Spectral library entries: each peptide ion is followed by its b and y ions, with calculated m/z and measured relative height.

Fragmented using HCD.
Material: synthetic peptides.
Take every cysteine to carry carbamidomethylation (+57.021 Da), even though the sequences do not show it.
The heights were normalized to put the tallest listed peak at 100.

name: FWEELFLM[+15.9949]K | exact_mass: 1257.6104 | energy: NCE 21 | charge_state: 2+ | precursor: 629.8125
mass  RA  Annotation
147.1128  7  y1
294.1482  4  y2
334.1550  44  b2
407.2323  10  y3
463.1976  4  b3
554.3007  13  y4
556.2783  16  y8 2+
592.2402  5  b4
667.3848  9  y5
705.3243  9  b5
796.4274  23  y6
925.4699  100  y7
1111.5492  4  y8
1112.5121  5  b8

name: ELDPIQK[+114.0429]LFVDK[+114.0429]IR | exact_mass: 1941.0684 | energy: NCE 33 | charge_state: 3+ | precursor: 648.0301
mass  RA  Annotation
175.1190  24  y1
243.1339  8  b2
288.2030  16  y2
530.3409  32  y3
623.8669  10  y8 2+
645.3679  85  y4
649.3611  23  b10 2+
687.8962  12  y9 2+
696.3563  10  b6
744.4363  95  y5
792.9647  47  y11 2+
850.4781  17  y12 2+
891.5047  100  y6
938.4942  6  b7
1004.5887  46  y7
1246.7267  16  y8
1374.7852  6  y9

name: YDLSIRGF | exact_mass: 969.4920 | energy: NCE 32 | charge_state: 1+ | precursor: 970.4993
mass  RA  Annotation
279.0975  10  b2
379.2088  5  y3
392.1816  6  b3
479.2137  9  b4
492.2929  3  y4
579.3250  3  y5
592.2977  1  b5
692.4090  100  y6
748.3988  12  b6
805.4203  2  b7